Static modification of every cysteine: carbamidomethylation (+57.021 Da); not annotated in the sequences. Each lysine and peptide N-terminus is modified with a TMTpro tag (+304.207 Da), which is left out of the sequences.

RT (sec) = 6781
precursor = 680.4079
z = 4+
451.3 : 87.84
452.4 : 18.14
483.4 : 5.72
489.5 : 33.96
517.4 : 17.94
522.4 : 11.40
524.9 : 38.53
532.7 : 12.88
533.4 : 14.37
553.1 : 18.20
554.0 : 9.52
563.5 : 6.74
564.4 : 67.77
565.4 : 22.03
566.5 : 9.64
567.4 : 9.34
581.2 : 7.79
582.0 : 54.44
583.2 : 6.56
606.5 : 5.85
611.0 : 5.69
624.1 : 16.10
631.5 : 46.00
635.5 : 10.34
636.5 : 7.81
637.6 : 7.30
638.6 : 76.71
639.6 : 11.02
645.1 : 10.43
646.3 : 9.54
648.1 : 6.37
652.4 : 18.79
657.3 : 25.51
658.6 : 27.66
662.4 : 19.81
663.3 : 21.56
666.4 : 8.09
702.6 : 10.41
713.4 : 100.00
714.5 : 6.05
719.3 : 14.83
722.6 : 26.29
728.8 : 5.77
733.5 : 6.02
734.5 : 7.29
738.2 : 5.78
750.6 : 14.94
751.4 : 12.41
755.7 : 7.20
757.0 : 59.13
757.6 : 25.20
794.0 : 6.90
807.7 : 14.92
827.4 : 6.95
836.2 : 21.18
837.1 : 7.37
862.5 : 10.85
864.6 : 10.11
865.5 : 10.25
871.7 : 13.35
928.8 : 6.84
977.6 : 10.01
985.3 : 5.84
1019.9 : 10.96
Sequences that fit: {"MISDLIAGGIQPLQNLSVLK": "firm, 99%"}
PTMs: only the fixed ones | Elemental formula: C110[13C]14H214N26[15N]4O34S | Theoretical neutral mass: 2717.6011 Da | Precursor mass error: +0.5 ppm | Source protein: Maleylacetoacetate isomerase (GSTZ1, O43708) | Location: 101-120 | Protein's organism: Homo sapiens | Measured neutral mass: 2717.602 Da | Stretches of unproven order: M1-L5, I6-A7, P12-L16
Identified fragments: 451.3: y1 +K | 564.4: y2 +L | 663.3: y3 +V | 750.6: y4 +S | 658.6: y9^2 | 722.6: y10^2 +Q | 836.2: y13^2 +GGI | 864.6: b5 | 524.9: b7^2 +IA | 582.0: b9^2 +GG | 638.6: b10^2 +I | 702.6: b11^2 +Q | 489.5: y6^2 or b6^2 | 807.7: y12^2 or b13^2 | 862.5: b14-H2O^2 or y14-H2O^2 | 871.7: y14^2 or b14^2 | 977.6: y6 or b6 | 452.4: y1 13C | 565.4: y2 13C

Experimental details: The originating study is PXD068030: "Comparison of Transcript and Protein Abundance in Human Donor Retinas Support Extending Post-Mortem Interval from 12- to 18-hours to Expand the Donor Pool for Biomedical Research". Species of origin: Homo sapiens. The study tested whether extending the post-mortem interval from 12 to 18 hours changes transcript and protein abundance in human donor retinas. Paired eyes from 7 donors were used: the right eye retina was preserved at 12 hours and the left eye at 18 hours. Proteins were measured by TMTpro 16-plex quantitative proteomics, with all samples in one multiplex split into high-pH fractions. Sample details: material: retina (macular punch inferior to fovea); mixed in multiplex: post-mortem interval 12 h and 18 h, 7 donors; fraction: high pH fraction 40% acetonitrile. Digestion protease: trypsin. Instrument: Orbitrap Eclipse, CID. Fragment m/z values are accurate only to about 0.5.